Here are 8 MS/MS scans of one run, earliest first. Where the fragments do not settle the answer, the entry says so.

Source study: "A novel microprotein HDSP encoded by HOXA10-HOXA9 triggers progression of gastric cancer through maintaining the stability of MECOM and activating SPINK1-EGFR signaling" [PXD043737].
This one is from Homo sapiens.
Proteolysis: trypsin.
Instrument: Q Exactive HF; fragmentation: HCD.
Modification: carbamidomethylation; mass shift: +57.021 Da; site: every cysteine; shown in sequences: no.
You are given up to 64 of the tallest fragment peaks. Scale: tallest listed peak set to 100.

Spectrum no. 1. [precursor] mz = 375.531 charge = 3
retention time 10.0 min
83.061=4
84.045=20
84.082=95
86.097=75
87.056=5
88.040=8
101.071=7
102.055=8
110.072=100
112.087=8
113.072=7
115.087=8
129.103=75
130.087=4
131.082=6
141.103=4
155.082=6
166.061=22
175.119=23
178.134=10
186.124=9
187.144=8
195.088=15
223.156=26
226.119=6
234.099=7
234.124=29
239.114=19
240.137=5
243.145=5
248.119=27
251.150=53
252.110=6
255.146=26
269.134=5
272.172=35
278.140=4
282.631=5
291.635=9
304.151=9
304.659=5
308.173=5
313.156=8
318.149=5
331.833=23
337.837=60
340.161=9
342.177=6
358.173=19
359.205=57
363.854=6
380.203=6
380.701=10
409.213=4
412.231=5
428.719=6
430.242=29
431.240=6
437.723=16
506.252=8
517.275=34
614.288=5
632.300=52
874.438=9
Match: LHGGKDSASPR
Confidence: confident
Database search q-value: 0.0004
From protein: DNA topoisomerase 2-alpha (TOP2A, P11388)
Location: 794-804
Explained peaks:
83.061=4 [unassigned]
84.045=20 [unassigned]
84.082=95 [imm K-NH3]
86.097=75 [imm L/I]
87.056=5 [unassigned]
88.040=8 [imm D]
101.071=7 [unassigned]
102.055=8 [unassigned]
110.072=100 [imm H]
112.087=8 [imm R-NH3]
113.072=7 [unassigned]
115.087=8 [unassigned]
129.103=75 [unassigned]
130.087=4 [unassigned]
131.082=6 [unassigned]
141.103=4 [unassigned]
155.082=6 [unassigned]
166.061=22 [unassigned]
175.119=23 [y1]
178.134=10 [unassigned]
186.124=9 [internal-GK]
187.144=8 [unassigned]
195.088=15 [internal-HG]
223.156=26 [a2]
226.119=6 [unassigned]
234.099=7 [unassigned]
234.124=29 [unassigned]
239.114=19 [unassigned]
240.137=5 [unassigned]
243.145=5 [internal-GGK]
248.119=27 [unassigned]
251.150=53 [b2]
252.110=6 [internal-HGG]
255.146=26 [y2-NH3]
269.134=5 [unassigned]
272.172=35 [y2]
278.140=4 [unassigned]
282.631=5 [unassigned]
291.635=9 [unassigned]
304.151=9 [unassigned]
304.659=5 [b6^2]
308.173=5 [b3]
313.156=8 [unassigned]
318.149=5 [unassigned]
331.833=23 [unassigned]
337.837=60 [y10^3]
340.161=9 [unassigned]
342.177=6 [y3-NH3]
358.173=19 [internal-GGKD]
359.205=57 [y3]
363.854=6 [unassigned]
380.203=6 [internal-HGGK]
380.701=10 [y7^2]
409.213=4 [y8^2]
412.231=5 [y4-H2O]
428.719=6 [y9-H2O^2]
430.242=29 [y4]
431.240=6 [unassigned]
437.723=16 [y9^2]
506.252=8 [y10^2]
517.275=34 [y5]
614.288=5 [y6-H2O]
632.300=52 [y6]
874.438=9 [y9]

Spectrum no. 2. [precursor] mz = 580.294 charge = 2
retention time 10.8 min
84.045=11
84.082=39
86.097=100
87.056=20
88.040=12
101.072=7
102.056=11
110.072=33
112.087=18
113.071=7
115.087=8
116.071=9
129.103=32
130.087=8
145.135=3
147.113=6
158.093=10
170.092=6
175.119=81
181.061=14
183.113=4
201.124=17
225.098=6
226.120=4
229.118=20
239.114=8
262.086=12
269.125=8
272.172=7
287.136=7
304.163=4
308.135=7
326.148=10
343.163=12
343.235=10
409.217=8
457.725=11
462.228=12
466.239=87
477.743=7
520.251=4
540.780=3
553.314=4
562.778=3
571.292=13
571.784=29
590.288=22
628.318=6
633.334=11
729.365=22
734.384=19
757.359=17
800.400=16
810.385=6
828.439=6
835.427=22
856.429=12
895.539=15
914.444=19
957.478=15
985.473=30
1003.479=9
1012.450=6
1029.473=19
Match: LDNARQSAER
Confidence: confident
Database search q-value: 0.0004
From protein: Prelamin-A/C (LMNA, P02545)
Location: 271-280
Explained peaks:
84.045=11 [imm E-H2O]
84.082=39 [unassigned]
86.097=100 [imm L/I]
87.056=20 [imm N]
88.040=12 [imm D]
101.072=7 [imm Q]
102.056=11 [imm E]
110.072=33 [unassigned]
112.087=18 [imm R-NH3]
113.071=7 [unassigned]
115.087=8 [unassigned]
116.071=9 [unassigned]
129.103=32 [unassigned]
130.087=8 [unassigned]
145.135=3 [unassigned]
147.113=6 [unassigned]
158.093=10 [y1-NH3]
170.092=6 [unassigned]
175.119=81 [y1]
181.061=14 [unassigned]
183.113=4 [unassigned]
201.124=17 [a2]
225.098=6 [unassigned]
226.120=4 [unassigned]
229.118=20 [b2]
239.114=8 [unassigned]
262.086=12 [unassigned]
269.125=8 [unassigned]
272.172=7 [unassigned]
287.136=7 [y2-NH3]
304.163=4 [y2]
308.135=7 [unassigned]
326.148=10 [unassigned]
343.163=12 [b3]
343.235=10 [unassigned]
409.217=8 [y7^2]
457.725=11 [y8-NH3^2]
462.228=12 [y4]
466.239=87 [y8^2]
477.743=7 [unassigned]
520.251=4 [unassigned]
540.780=3 [unassigned]
553.314=4 [unassigned]
562.778=3 [unassigned]
571.292=13 [prec-H2O^2]
571.784=29 [prec-NH3^2]
590.288=22 [y5]
628.318=6 [unassigned]
633.334=11 [unassigned]
729.365=22 [y6-NH3]
734.384=19 [unassigned]
757.359=17 [unassigned]
800.400=16 [y7-NH3]
810.385=6 [unassigned]
828.439=6 [unassigned]
835.427=22 [unassigned]
856.429=12 [b8]
895.539=15 [unassigned]
914.444=19 [y8-NH3]
957.478=15 [a9]
985.473=30 [b9]
1003.479=9 [unassigned]
1012.450=6 [unassigned]
1029.473=19 [y9-NH3]

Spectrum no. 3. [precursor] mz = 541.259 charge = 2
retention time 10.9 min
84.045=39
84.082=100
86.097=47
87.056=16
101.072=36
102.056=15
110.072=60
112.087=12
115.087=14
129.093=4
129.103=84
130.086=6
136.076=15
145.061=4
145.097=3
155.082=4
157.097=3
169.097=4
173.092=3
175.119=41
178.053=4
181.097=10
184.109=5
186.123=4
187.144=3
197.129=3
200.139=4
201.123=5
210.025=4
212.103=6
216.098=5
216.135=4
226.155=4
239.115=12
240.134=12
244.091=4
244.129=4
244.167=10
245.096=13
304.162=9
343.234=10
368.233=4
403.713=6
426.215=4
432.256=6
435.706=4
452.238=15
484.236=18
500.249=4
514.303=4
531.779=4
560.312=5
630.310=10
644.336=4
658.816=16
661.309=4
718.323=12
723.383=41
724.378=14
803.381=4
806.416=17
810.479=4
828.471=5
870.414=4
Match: NPM[Oxidation]YQKER
Confidence: confident
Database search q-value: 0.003
From protein: Splicing factor, proline- and glutamine-rich (SFPQ, P23246)
Location: 467-474
Explained peaks:
84.045=39 [imm E-H2O]
84.082=100 [imm K-NH3]
86.097=47 [unassigned]
87.056=16 [a1]
101.072=36 [imm Q]
102.056=15 [imm E]
110.072=60 [unassigned]
112.087=12 [imm R-NH3]
115.087=14 [unassigned]
129.093=4 [unassigned]
129.103=84 [unassigned]
130.086=6 [unassigned]
136.076=15 [imm Y]
145.061=4 [unassigned]
145.097=3 [unassigned]
155.082=4 [unassigned]
157.097=3 [unassigned]
169.097=4 [unassigned]
173.092=3 [unassigned]
175.119=41 [y1]
178.053=4 [unassigned]
181.097=10 [unassigned]
184.109=5 [a2]
186.123=4 [unassigned]
187.144=3 [unassigned]
197.129=3 [unassigned]
200.139=4 [unassigned]
201.123=5 [unassigned]
210.025=4 [unassigned]
212.103=6 [b2]
216.098=5 [unassigned]
216.135=4 [unassigned]
226.155=4 [unassigned]
239.115=12 [unassigned]
240.134=12 [unassigned]
244.091=4 [unassigned]
244.129=4 [unassigned]
244.167=10 [unassigned]
245.096=13 [unassigned]
304.162=9 [y2]
343.234=10 [unassigned]
368.233=4 [unassigned]
403.713=6 [y6-CH4SO^2]
426.215=4 [unassigned]
432.256=6 [y3]
435.706=4 [y6^2]
452.238=15 [y7-CH4SO^2]
484.236=18 [y7^2]
500.249=4 [unassigned]
514.303=4 [unassigned]
531.779=4 [unassigned]
560.312=5 [y4]
630.310=10 [unassigned]
644.336=4 [unassigned]
658.816=16 [unassigned]
661.309=4 [unassigned]
718.323=12 [unassigned]
723.383=41 [y5]
724.378=14 [unassigned]
803.381=4 [unassigned]
806.416=17 [y6-CH4SO]
810.479=4 [unassigned]
828.471=5 [unassigned]
870.414=4 [y6]

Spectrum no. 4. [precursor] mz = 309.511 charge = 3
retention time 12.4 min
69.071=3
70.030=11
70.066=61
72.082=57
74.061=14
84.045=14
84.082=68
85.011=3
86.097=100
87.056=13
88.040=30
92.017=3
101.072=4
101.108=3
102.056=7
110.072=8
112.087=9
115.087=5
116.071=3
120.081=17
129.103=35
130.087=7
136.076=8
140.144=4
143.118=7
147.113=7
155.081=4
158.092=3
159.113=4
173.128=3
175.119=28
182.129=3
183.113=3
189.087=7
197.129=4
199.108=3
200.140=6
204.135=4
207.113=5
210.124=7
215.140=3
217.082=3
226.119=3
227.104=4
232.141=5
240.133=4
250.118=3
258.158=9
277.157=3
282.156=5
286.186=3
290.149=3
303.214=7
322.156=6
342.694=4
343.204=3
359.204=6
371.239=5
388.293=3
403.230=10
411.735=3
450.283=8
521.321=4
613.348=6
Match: NKAYFKR
Confidence: fairly confident
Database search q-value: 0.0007
From protein: Large ribosomal subunit protein uL18 (RPL5, P46777)
Location: 9-15
Explained peaks:
69.071=3 [unassigned]
70.030=11 [unassigned]
70.066=61 [unassigned]
72.082=57 [unassigned]
74.061=14 [unassigned]
84.045=14 [unassigned]
84.082=68 [imm K-NH3]
85.011=3 [unassigned]
86.097=100 [unassigned]
87.056=13 [a1]
88.040=30 [unassigned]
92.017=3 [unassigned]
101.072=4 [unassigned]
101.108=3 [imm K]
102.056=7 [unassigned]
110.072=8 [unassigned]
112.087=9 [imm R-NH3]
115.087=5 [unassigned]
116.071=3 [unassigned]
120.081=17 [imm F]
129.103=35 [unassigned]
130.087=7 [unassigned]
136.076=8 [imm Y]
140.144=4 [unassigned]
143.118=7 [unassigned]
147.113=7 [unassigned]
155.081=4 [unassigned]
158.092=3 [y1-NH3]
159.113=4 [unassigned]
173.128=3 [unassigned]
175.119=28 [y1]
182.129=3 [unassigned]
183.113=3 [unassigned]
189.087=7 [unassigned]
197.129=4 [unassigned]
199.108=3 [unassigned]
200.140=6 [unassigned]
204.135=4 [unassigned]
207.113=5 [unassigned]
210.124=7 [unassigned]
215.140=3 [unassigned]
217.082=3 [unassigned]
226.119=3 [b2-NH3]
227.104=4 [unassigned]
232.141=5 [unassigned]
240.133=4 [unassigned]
250.118=3 [unassigned]
258.158=9 [unassigned]
277.157=3 [unassigned]
282.156=5 [unassigned]
286.186=3 [a3]
290.149=3 [unassigned]
303.214=7 [y2]
322.156=6 [unassigned]
342.694=4 [y5^2]
343.204=3 [unassigned]
359.204=6 [unassigned]
371.239=5 [unassigned]
388.293=3 [unassigned]
403.230=10 [unassigned]
411.735=3 [unassigned]
450.283=8 [y3]
521.321=4 [unassigned]
613.348=6 [y4]

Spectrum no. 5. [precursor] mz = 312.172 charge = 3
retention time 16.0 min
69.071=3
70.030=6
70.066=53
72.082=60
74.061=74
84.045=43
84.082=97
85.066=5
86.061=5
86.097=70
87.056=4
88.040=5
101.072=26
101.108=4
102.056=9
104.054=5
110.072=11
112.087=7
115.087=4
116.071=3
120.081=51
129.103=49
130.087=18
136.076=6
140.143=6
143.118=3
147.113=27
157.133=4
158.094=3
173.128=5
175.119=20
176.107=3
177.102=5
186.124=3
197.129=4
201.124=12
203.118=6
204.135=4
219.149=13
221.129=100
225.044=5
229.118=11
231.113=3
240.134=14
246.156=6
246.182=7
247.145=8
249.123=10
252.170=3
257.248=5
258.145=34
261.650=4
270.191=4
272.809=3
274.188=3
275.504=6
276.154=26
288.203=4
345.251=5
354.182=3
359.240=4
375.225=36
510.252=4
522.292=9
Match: EVVQNFAK
Confidence: doubtful
Explained peaks:
69.071=3 [unassigned]
70.030=6 [unassigned]
70.066=53 [unassigned]
72.082=60 [imm V]
74.061=74 [y1^2]
84.045=43 [imm E-H2O]
84.082=97 [imm K-NH3]
85.066=5 [unassigned]
86.061=5 [unassigned]
86.097=70 [unassigned]
87.056=4 [imm N]
88.040=5 [unassigned]
101.072=26 [imm Q]
101.108=4 [imm K]
102.056=9 [a1]
104.054=5 [unassigned]
110.072=11 [unassigned]
112.087=7 [unassigned]
115.087=4 [unassigned]
116.071=3 [unassigned]
120.081=51 [imm F]
129.103=49 [y1-H2O]
130.087=18 [y1-NH3]
136.076=6 [unassigned]
140.143=6 [unassigned]
143.118=3 [unassigned]
147.113=27 [y1]
157.133=4 [unassigned]
158.094=3 [unassigned]
173.128=5 [unassigned]
175.119=20 [unassigned]
176.107=3 [unassigned]
177.102=5 [unassigned]
186.124=3 [unassigned]
197.129=4 [unassigned]
201.124=12 [a2]
203.118=6 [unassigned]
204.135=4 [unassigned]
219.149=13 [unassigned]
221.129=100 [unassigned]
225.044=5 [unassigned]
229.118=11 [b2]
231.113=3 [unassigned]
240.134=14 [y4^2]
246.156=6 [unassigned]
246.182=7 [unassigned]
247.145=8 [unassigned]
249.123=10 [unassigned]
252.170=3 [unassigned]
257.248=5 [unassigned]
258.145=34 [unassigned]
261.650=4 [unassigned]
270.191=4 [unassigned]
272.809=3 [unassigned]
274.188=3 [unassigned]
275.504=6 [unassigned]
276.154=26 [unassigned]
288.203=4 [unassigned]
345.251=5 [unassigned]
354.182=3 [unassigned]
359.240=4 [unassigned]
375.225=36 [unassigned]
510.252=4 [unassigned]
522.292=9 [unassigned]

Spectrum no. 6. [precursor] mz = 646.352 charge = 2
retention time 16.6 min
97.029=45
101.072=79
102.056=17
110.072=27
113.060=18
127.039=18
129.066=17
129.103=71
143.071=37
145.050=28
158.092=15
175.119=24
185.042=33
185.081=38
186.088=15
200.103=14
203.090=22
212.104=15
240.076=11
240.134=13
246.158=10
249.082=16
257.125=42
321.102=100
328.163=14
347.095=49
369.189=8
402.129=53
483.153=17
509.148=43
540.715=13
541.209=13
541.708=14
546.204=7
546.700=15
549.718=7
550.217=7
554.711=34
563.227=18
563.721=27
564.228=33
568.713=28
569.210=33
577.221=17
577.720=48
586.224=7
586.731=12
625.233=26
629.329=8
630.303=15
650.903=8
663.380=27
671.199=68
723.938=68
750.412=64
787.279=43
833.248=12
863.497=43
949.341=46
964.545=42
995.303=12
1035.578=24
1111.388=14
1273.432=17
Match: GAQATLSSTTKAR
Confidence: confident
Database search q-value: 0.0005
From protein: Protein flightless-1 homolog (FLII, Q13045)
Location: 661-673
Explained peaks:
97.029=45 [unassigned]
101.072=79 [a2]
102.056=17 [unassigned]
110.072=27 [unassigned]
113.060=18 [unassigned]
127.039=18 [unassigned]
129.066=17 [b2]
129.103=71 [unassigned]
143.071=37 [unassigned]
145.050=28 [unassigned]
158.092=15 [y1-NH3]
175.119=24 [y1]
185.042=33 [unassigned]
185.081=38 [unassigned]
186.088=15 [unassigned]
200.103=14 [unassigned]
203.090=22 [unassigned]
212.104=15 [unassigned]
240.076=11 [unassigned]
240.134=13 [unassigned]
246.158=10 [y2]
249.082=16 [unassigned]
257.125=42 [b3]
321.102=100 [unassigned]
328.163=14 [b4]
347.095=49 [unassigned]
369.189=8 [unassigned]
402.129=53 [unassigned]
483.153=17 [unassigned]
509.148=43 [unassigned]
540.715=13 [unassigned]
541.209=13 [unassigned]
541.708=14 [unassigned]
546.204=7 [unassigned]
546.700=15 [unassigned]
549.718=7 [unassigned]
550.217=7 [unassigned]
554.711=34 [unassigned]
563.227=18 [unassigned]
563.721=27 [unassigned]
564.228=33 [unassigned]
568.713=28 [unassigned]
569.210=33 [unassigned]
577.221=17 [unassigned]
577.720=48 [unassigned]
586.224=7 [unassigned]
586.731=12 [unassigned]
625.233=26 [unassigned]
629.329=8 [b7]
630.303=15 [unassigned]
650.903=8 [unassigned]
663.380=27 [y6]
671.199=68 [unassigned]
723.938=68 [unassigned]
750.412=64 [y7]
787.279=43 [unassigned]
833.248=12 [unassigned]
863.497=43 [y8]
949.341=46 [unassigned]
964.545=42 [y9]
995.303=12 [unassigned]
1035.578=24 [y10]
1111.388=14 [unassigned]
1273.432=17 [unassigned]

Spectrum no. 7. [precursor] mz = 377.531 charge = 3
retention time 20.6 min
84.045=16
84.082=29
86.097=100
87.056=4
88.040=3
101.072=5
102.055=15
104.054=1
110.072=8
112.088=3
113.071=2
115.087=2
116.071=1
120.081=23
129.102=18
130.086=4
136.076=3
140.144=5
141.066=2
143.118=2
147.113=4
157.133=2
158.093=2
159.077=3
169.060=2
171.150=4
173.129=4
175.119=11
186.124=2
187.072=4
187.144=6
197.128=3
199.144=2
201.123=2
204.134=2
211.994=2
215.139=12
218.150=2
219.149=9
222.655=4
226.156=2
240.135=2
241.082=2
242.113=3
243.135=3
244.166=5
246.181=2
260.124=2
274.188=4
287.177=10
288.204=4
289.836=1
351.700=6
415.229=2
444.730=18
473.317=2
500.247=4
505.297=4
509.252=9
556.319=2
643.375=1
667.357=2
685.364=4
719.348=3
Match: LEEGEERLR
Confidence: confident
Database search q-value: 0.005
From protein: Disabled homolog 2-interacting protein (DAB2IP, Q5VWQ8)
Location: 1081-1089
Explained peaks:
84.045=16 [imm E-H2O]
84.082=29 [unassigned]
86.097=100 [imm L/I]
87.056=4 [unassigned]
88.040=3 [unassigned]
101.072=5 [unassigned]
102.055=15 [imm E]
104.054=1 [unassigned]
110.072=8 [unassigned]
112.088=3 [imm R-NH3]
113.071=2 [unassigned]
115.087=2 [unassigned]
116.071=1 [unassigned]
120.081=23 [unassigned]
129.102=18 [unassigned]
130.086=4 [unassigned]
136.076=3 [unassigned]
140.144=5 [unassigned]
141.066=2 [unassigned]
143.118=2 [unassigned]
147.113=4 [unassigned]
157.133=2 [unassigned]
158.093=2 [y1-NH3]
159.077=3 [internal-EG-CO]
169.060=2 [internal-EG-H2O]
171.150=4 [unassigned]
173.129=4 [unassigned]
175.119=11 [y1]
186.124=2 [unassigned]
187.072=4 [internal-EG]
187.144=6 [unassigned]
197.128=3 [unassigned]
199.144=2 [unassigned]
201.123=2 [unassigned]
204.134=2 [unassigned]
211.994=2 [unassigned]
215.139=12 [a2]
218.150=2 [unassigned]
219.149=9 [unassigned]
222.655=4 [y3^2]
226.156=2 [unassigned]
240.135=2 [unassigned]
241.082=2 [unassigned]
242.113=3 [unassigned]
243.135=3 [b2]
244.166=5 [unassigned]
246.181=2 [unassigned]
260.124=2 [unassigned]
274.188=4 [unassigned]
287.177=10 [y4^2]
288.204=4 [y2]
289.836=1 [unassigned]
351.700=6 [y5^2]
415.229=2 [unassigned]
444.730=18 [y7^2]
473.317=2 [unassigned]
500.247=4 [y8-H2O^2]
505.297=4 [unassigned]
509.252=9 [y8^2]
556.319=2 [y4-NH3]
643.375=1 [unassigned]
667.357=2 [unassigned]
685.364=4 [y5-NH3]
719.348=3 [unassigned]

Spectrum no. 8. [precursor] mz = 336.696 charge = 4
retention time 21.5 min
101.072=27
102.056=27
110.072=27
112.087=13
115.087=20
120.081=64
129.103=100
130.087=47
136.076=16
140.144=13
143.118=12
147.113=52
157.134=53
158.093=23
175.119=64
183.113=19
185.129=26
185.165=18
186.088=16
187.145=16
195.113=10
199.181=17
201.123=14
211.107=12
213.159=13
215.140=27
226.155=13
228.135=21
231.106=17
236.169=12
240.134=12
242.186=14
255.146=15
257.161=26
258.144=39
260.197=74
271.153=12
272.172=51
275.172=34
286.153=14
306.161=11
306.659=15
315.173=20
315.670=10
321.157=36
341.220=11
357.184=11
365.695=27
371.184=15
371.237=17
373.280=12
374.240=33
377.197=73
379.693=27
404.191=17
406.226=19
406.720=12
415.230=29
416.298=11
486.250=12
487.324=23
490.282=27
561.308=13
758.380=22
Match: SKREQEVNILK
Confidence: confident
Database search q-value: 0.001
From protein: Myosin-9 (MYH9, P35579)
Location: 1163-1173
Explained peaks:
101.072=27 [imm Q]
102.056=27 [imm E]
110.072=27 [unassigned]
112.087=13 [imm R-NH3]
115.087=20 [unassigned]
120.081=64 [unassigned]
129.103=100 [y1-H2O]
130.087=47 [y1-NH3]
136.076=16 [unassigned]
140.144=13 [unassigned]
143.118=12 [unassigned]
147.113=52 [y1]
157.134=53 [unassigned]
158.093=23 [unassigned]
175.119=64 [unassigned]
183.113=19 [unassigned]
185.129=26 [unassigned]
185.165=18 [unassigned]
186.088=16 [unassigned]
187.145=16 [y3^2]
195.113=10 [unassigned]
199.181=17 [unassigned]
201.123=14 [unassigned]
211.107=12 [unassigned]
213.159=13 [unassigned]
215.140=27 [unassigned]
226.155=13 [unassigned]
228.135=21 [unassigned]
231.106=17 [unassigned]
236.169=12 [unassigned]
240.134=12 [unassigned]
242.186=14 [y2-H2O]
255.146=15 [unassigned]
257.161=26 [unassigned]
258.144=39 [unassigned]
260.197=74 [y2]
271.153=12 [unassigned]
272.172=51 [unassigned]
275.172=34 [unassigned]
286.153=14 [unassigned]
306.161=11 [unassigned]
306.659=15 [b5-NH3^2]
315.173=20 [b5^2]
315.670=10 [unassigned]
321.157=36 [unassigned]
341.220=11 [internal-NIL]
357.184=11 [unassigned]
365.695=27 [unassigned]
371.184=15 [b6-NH3^2]
371.237=17 [unassigned]
373.280=12 [y3]
374.240=33 [unassigned]
377.197=73 [unassigned]
379.693=27 [b6^2]
404.191=17 [unassigned]
406.226=19 [unassigned]
406.720=12 [unassigned]
415.230=29 [unassigned]
416.298=11 [unassigned]
486.250=12 [b8^2]
487.324=23 [y4]
490.282=27 [unassigned]
561.308=13 [unassigned]
758.380=22 [b6]